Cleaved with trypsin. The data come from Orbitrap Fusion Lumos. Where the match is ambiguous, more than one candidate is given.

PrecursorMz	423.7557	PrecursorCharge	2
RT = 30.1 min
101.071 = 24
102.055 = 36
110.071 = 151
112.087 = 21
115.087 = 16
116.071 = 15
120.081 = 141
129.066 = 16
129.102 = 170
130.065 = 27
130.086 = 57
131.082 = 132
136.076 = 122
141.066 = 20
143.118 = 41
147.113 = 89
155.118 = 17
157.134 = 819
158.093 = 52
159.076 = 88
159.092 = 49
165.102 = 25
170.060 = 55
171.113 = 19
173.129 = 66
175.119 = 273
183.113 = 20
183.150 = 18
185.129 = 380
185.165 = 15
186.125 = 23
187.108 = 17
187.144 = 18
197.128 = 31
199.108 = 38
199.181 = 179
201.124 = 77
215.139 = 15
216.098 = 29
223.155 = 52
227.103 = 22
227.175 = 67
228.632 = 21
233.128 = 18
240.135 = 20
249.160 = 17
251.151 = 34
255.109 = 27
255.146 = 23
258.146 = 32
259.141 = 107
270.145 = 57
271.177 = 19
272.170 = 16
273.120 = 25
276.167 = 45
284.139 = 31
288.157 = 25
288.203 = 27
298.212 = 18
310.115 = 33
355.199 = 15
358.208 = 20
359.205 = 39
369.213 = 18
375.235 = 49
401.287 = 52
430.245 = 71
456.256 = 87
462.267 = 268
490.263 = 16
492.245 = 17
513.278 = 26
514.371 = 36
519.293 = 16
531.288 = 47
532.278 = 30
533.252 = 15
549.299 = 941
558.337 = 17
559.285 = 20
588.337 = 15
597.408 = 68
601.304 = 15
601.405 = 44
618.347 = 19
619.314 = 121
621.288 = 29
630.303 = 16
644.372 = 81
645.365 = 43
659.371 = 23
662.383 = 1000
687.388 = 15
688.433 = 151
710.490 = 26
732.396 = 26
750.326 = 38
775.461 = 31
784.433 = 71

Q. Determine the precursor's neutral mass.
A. A neutral mass of 845.497 Da follows from (m/z − 1.00728) × 2.

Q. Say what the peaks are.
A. 175.119 is y1, 276.167 is y2, 375.235 is y3, 462.267 is y4, 549.299 is y5, 662.383 is y6, 775.461 is y7, 185.129 is b2, 298.212 is b3, 158.093 is y1-NH3, 259.141 is y2-NH3, 358.208 is y3-NH3, 531.288 is y5-H2O, 532.278 is y5-NH3, 644.372 is y6-H2O, 157.134 is a2, 173.129 is int(LS-CO), 183.113 is int(LS-H2O), 187.108 is int(SV), 199.181 is int(LL-CO), 201.124 is int(LS), 227.175 is int(LL), 270.145 is int(LSS-H2O), 288.157 is int(LSS), 112.087 is Imm-R-NH3

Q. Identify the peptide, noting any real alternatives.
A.
1) ALLSSVTR	99%